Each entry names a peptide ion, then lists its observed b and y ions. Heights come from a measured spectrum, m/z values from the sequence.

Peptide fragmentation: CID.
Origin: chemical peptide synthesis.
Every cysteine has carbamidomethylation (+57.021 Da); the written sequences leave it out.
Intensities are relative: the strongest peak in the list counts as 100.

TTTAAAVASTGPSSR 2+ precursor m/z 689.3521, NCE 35
262.151/2[y2+] 446.236/78[y4+] 503.257/100[y5+] 517.262/8[b6+] 588.304/8[y13++] 604.305/33[y6+]
616.330/22[b7+] 762.374/55[y8+] 774.399/14[b9+] 861.442/21[y9+] 875.447/17[b10+] 932.480/29[y10+]
1003.517/4[y11+] 1074.554/2[y12+] 1116.553/2[b13+] 1175.601/1[y13+] 1203.585/2[b14+]

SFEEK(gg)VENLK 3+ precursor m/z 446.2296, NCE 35
147.113/3[y1+] 235.108/41[b2+] 252.145/1[y4++] 260.197/3[y2+] 301.679/8[y5++] 364.150/8[b3+]
368.169/19[b5++] 374.240/13[y3+] 417.703/15[b6++] 422.748/24[y6++] 482.225/2[b7++] 487.269/13[y7++]
493.193/12[b4+] 503.282/69[y4+] 539.246/2[b8++] 551.791/100[y8++] 595.788/2[b9++] 602.351/44[y5+]
625.325/12[y9++] 735.331/6[b5+] 834.399/2[b6+] 844.489/1[y6+]

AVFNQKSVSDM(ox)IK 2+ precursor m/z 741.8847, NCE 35
260.197/3[y2+] 318.181/3[b3+] 407.232/11[y3+] 432.224/3[b4+] 522.259/14[y4+] 560.283/1[b5+]
583.298/5[y10++] 609.291/32[y5+] 612.290/42[b11++] 656.832/100[y11++] 668.832/4[b12++] 688.378/31[b6+]
706.366/6[y12++] 708.360/14[y6+] 775.410/5[b7+] 795.392/69[y7+] 874.478/10[b8+] 961.510/6[b9+]
1076.537/6[b10+] 1165.588/4[y10+] 1223.573/6[b11+] 1312.657/3[y11+] 1336.657/11[b12+]

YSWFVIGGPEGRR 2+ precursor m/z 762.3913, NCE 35
251.103/4[b2+] 364.694/11[y7++] 388.242/79[y3+] 421.236/50[y8++] 437.182/25[b3+] 470.770/14[y9++]
517.284/7[y4+] 544.304/36[y10++] 584.250/39[b4+] 614.337/25[y5+] 637.344/100[y11++] 671.358/43[y6+]
675.336/7[b12++] 680.860/39[y12++] 683.319/36[b5+] 728.380/68[y7+] 796.403/18[b6+] 841.464/46[y8+]
853.424/14[b7+] 910.446/14[b8+] 940.532/21[y9+] 1087.601/11[y10+] 1136.541/14[b10+] 1349.664/71[b12+]

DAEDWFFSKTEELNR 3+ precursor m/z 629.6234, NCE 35
187.071/1[b2+] 201.627/2[y3++] 289.162/38[y2+] 316.114/2[b3+] 330.669/2[y5++] 381.193/19[y6++]
402.246/58[y3+] 431.141/3[b4+] 445.241/5[y7++] 488.757/3[y8++] 531.289/100[y4+] 562.291/3[y9++]
563.746/29[b9++] 614.269/45[b10++] 635.825/2[y10++] 660.331/80[y5+] 678.791/31[b11++] 743.312/89[b12++]
761.379/55[y6+] 764.289/16[b6+] 786.378/11[y12++] 799.854/63[b13++] 850.899/15[y13++] 856.876/31[b14++]
889.474/2[y7+] 911.357/15[b7+] 976.506/1[y8+] 998.389/4[b8+] 1126.484/9[b9+] 1227.532/4[b10+]
1356.574/1[b11+]

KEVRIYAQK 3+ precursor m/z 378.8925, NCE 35
430.753/8[b7++] 439.266/31[y7++] 494.782/38[b8++] 503.788/100[y8++]